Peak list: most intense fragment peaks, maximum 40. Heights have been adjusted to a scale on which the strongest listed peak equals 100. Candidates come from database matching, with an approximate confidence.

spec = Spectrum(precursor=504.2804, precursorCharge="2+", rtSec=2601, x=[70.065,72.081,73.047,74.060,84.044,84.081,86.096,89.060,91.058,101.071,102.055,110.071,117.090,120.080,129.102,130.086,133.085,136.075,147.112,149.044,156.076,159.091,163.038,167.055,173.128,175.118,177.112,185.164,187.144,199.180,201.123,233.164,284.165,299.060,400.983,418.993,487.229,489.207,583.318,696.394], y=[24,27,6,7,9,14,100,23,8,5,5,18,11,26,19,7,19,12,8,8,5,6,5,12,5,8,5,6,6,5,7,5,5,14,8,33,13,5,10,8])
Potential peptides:
- (pyro)-QSILDLAHK (0.90)
Mods: cyclisation to pyroglutamate on the N-terminus | Theoretical neutral mass: 1006.5447 Da | Matched intensity: 39% | Bonds covered: 3 of 8 | Protein match: Branched-chain-amino-acid aminotransferase (BCAT1, A0A8C0RPA1) | Residues: 363-371
Matched peaks: 147.112 y(1), 583.318 y(5), 696.394 y(6), 129.102 y(1)-H2O, 130.086 y(1)-NH3, 84.044 a(1), 284.165 a(3), 84.081 imm. K-NH3, 86.096 imm. L/I, 101.071 imm. Q, 110.071 imm. H

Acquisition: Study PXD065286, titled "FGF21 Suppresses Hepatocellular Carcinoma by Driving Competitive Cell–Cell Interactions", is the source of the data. The sample under study is from Canis lupus familiaris. Sample details: strain: MDCK; material: cells; genotype: FLAG-tagged ASK1 stable expression with tetracycline-inducible Scrib shRNA; extract: biotin switch, anti-FLAG immunoprecipitation of ASK1, trypsin digest. The digest was prepared with trypsin. Measurements were performed with Q Exactive as the instrument.